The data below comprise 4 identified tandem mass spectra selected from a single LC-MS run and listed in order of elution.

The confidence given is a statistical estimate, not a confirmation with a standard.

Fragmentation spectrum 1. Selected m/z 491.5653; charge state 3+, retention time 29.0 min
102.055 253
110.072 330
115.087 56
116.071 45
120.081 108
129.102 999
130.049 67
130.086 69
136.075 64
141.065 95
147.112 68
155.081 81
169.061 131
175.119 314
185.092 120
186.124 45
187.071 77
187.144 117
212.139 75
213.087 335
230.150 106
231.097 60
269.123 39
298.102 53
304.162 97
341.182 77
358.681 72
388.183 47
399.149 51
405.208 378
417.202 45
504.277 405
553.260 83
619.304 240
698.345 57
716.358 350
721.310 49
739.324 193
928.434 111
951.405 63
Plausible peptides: {"EGETKPDPDVTER": "firm"}
Elemental formula: C60H97N17O26 | Species: Homo sapiens | Order not fixed by the main ion series: E1-G2, E3-K5, P6-D7
Annotation: 102.055 a1 | 169.061 b2-H2O | 175.119 y1 | 185.092 internal-PD-CO | 187.071 b2 | 212.139 internal-TK-H2O | 213.087 internal-PD | 230.150 internal-TK | 231.097 internal-ET | 298.102 b3-H2O | 304.162 y2 | 341.182 internal-KPD | 358.681 y6^2 | 388.183 y3-NH3 | 399.149 b4-H2O | 405.208 y3 | 504.277 y4 | 619.304 y5 | 698.345 y6-H2O | 716.358 y6 | 739.324 b7-H2O | 928.434 y8 | 951.405 b9-H2O

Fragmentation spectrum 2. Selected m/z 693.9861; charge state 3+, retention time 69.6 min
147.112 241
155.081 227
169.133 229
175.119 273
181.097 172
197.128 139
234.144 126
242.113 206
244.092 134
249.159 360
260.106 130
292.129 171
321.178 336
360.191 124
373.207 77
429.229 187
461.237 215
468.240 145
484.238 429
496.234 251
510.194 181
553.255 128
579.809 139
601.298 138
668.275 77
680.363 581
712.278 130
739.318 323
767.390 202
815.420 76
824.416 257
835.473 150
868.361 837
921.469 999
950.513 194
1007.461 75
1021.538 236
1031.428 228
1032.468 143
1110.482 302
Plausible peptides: {"VC[Carbamidomethyl]VHGN[Deamidated]AEYQPGSPVYSSK": "firm"}
Elemental formula: C90H134N24O31S | Species: Homo sapiens | Order not fixed by the main ion series: V1-C2, V3-H4, P14-V15
Annotation: 147.112 y1 | 155.081 internal-PG | 169.133 internal-PV-CO | 197.128 internal-PV | 234.144 y2 | 242.113 internal-PGS | 244.092 internal-GN[Deamidated]A | 260.106 b2 | 292.129 internal-YQ | 321.178 y3 | 360.191 internal-PVY | 461.237 y9^2 | 468.240 a4 | 484.238 y4 | 496.234 b4 | 553.255 b5 | 601.298 internal-PGSPVY | 668.275 b6 | 680.363 y6 | 739.318 b7 | 767.390 y7 | 824.416 y8 | 868.361 b8 | 921.469 y9 | 1031.428 b9

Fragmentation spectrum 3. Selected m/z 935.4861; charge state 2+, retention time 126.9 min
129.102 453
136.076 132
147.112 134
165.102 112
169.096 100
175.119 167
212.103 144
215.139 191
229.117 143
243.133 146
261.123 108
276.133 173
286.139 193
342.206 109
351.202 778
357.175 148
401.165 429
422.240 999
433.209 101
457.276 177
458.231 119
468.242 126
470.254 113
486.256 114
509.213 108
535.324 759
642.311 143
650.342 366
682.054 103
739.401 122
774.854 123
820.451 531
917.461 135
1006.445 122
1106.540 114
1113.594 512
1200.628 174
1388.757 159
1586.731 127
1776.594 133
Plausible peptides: {"[Acetyl]-ATC[Carbamidomethyl]PVVHKDGIDLAGFK": "good"}
Elemental formula: C83H132N22O25S | Species: Homo sapiens | Order not fixed by the main ion series: A1-V6, H7-K8, G10-I11, G15-F16
Annotation: 129.102 y1-H2O | 147.112 y1 | 229.117 internal-ID | 276.133 internal-AGF | 286.139 internal-DGI | 351.202 y3 | 357.175 internal-DLAG | 401.165 internal-DGID | 422.240 y4 | 468.242 b8^2 | 535.324 y5 | 650.342 y6 | 739.401 y14-H2O^2 | 820.451 y8 | 917.461 b8-H2O | 1200.628 y11

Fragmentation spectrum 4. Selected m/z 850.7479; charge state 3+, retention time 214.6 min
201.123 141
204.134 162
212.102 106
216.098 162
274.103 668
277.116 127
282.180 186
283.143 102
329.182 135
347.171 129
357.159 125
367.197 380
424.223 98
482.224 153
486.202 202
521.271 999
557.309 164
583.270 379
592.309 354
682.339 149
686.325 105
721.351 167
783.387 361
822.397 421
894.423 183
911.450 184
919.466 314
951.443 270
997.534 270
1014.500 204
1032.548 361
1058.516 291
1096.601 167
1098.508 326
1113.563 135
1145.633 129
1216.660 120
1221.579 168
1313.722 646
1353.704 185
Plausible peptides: {"AKEPC[Carbamidomethyl]VESLVSQYFQTVTDYGK with an M+1 precursor": "good"}
Elemental formula: C113H173N27O38S | Species: Homo sapiens | Order not fixed by the main ion series: A1-E3, P4-L9, S11-Q12, G21-K22
Annotation: 204.134 y2 | 329.182 b3 | 357.159 internal-PC[Carbamidomethyl]V | 367.197 y3 | 482.224 y4 | 486.202 internal-EPC[Carbamidomethyl]V | 583.270 y5 | 682.339 y6 | 783.387 y7 | 894.423 y8-NH3 | 911.450 y8 | 1014.500 b9 | 1058.516 y9 | 1113.563 b10 | 1221.579 y10

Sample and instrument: Taxonomy: Homo sapiens. The spectra were recorded with HCD fragmentation.